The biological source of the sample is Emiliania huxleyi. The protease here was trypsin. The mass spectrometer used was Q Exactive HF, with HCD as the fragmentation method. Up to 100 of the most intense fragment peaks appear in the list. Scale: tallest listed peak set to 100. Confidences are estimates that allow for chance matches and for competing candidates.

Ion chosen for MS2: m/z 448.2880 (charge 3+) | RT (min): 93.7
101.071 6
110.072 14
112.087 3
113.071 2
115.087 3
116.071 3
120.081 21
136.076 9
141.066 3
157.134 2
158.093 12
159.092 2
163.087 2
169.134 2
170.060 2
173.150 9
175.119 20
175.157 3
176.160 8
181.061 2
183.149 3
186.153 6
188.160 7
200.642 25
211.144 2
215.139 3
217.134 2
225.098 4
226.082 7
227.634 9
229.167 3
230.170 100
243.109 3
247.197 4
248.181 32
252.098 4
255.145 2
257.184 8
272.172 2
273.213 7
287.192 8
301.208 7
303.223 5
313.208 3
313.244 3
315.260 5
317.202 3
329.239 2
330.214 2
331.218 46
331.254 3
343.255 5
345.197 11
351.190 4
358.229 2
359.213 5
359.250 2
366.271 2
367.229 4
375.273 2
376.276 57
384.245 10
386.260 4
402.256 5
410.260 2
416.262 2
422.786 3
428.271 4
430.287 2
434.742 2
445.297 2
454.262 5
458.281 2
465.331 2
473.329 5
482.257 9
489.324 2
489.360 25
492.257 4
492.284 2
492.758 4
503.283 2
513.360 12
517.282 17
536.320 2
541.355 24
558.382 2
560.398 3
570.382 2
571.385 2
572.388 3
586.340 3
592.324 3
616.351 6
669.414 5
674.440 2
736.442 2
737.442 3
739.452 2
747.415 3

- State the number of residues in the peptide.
  The peptide is 8 residues long.

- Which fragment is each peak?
  376.276 [y1], 489.360 [y2], 560.398 [y3], 674.440 [y4], 331.218 [b1], 428.271 [b2], 541.355 [b3], 669.414 [b4], 359.250 [y1-NH3], 410.260 [b2-H2O], 303.223 [a1], 513.360 [a3], 101.071 [imm. Q], 230.170 [cleaved tag]

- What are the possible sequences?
  (+229.16)-TPIQNALK(+229.16) (confidence 0.99)

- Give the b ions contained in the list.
  b1, b2, b3 and b4.

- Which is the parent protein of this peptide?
  Chaperone protein dnaK (dnaK, Q4G366), residues 312 to 319.

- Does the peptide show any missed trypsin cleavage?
  None.

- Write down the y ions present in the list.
  y1, y2, y3 and y4.